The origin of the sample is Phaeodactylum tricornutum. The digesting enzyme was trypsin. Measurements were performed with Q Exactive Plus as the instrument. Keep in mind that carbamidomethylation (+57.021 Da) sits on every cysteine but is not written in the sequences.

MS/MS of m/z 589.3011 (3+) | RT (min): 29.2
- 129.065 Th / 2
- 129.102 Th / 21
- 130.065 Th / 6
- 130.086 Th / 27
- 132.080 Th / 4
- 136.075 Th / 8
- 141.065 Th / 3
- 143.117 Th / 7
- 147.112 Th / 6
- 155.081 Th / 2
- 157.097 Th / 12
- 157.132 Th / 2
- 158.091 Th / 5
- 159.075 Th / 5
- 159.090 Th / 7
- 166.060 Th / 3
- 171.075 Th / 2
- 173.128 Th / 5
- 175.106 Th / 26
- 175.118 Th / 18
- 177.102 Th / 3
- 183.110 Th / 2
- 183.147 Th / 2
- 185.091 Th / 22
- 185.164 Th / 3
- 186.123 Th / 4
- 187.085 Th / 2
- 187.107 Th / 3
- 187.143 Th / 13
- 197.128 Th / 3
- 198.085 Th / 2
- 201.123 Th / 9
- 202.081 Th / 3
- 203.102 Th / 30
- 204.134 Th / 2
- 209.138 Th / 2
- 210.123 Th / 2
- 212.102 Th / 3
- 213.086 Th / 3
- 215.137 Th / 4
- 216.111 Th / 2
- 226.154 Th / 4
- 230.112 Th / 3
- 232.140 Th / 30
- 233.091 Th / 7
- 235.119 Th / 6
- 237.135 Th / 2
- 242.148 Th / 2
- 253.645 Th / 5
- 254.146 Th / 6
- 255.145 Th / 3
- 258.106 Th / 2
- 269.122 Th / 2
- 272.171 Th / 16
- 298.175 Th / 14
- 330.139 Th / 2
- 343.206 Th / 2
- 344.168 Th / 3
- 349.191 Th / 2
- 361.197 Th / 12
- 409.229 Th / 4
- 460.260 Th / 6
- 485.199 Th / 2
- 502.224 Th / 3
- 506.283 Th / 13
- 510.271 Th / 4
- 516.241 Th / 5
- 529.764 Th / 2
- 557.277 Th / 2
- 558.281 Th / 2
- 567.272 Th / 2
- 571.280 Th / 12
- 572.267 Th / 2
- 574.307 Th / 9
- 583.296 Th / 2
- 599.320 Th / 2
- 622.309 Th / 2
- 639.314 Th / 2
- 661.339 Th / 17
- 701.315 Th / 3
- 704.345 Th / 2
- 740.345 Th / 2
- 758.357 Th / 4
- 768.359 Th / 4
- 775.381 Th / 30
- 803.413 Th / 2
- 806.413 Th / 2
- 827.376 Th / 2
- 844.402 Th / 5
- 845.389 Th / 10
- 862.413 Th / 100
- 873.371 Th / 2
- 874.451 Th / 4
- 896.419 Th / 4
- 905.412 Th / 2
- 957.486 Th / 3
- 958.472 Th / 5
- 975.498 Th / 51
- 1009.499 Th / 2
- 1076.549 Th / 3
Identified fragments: 175.118 -> y1 +R; 272.171 -> y2 +P; 409.229 -> y3 +H; 510.271 -> y4 +T; 639.314 -> y5 +E; 768.359 -> y6 +E; 896.419 -> y7 +Q; 1009.499 -> y8 +L; 158.091 -> y1-NH3; 255.145 -> y2-NH3; 198.085 -> b2-H2O; 269.122 -> b3-H2O; 740.345 -> b7-NH3; 583.296 -> precursor-H2O^3
Candidates, best first: {"QSALQTQLQEETHPR": "strong"}
Modifications: none | Chemical formula: C73H120N24O27 | Mass error: +3.4 ppm | Explained intensity: 9% | Bonds covered: 8 of 14 | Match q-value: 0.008 | From protein: Golgi apparatus membrane protein TVP15 (PHATRDRAFT_33025, B7FTB1) | Neutral mass: 1764.881 Da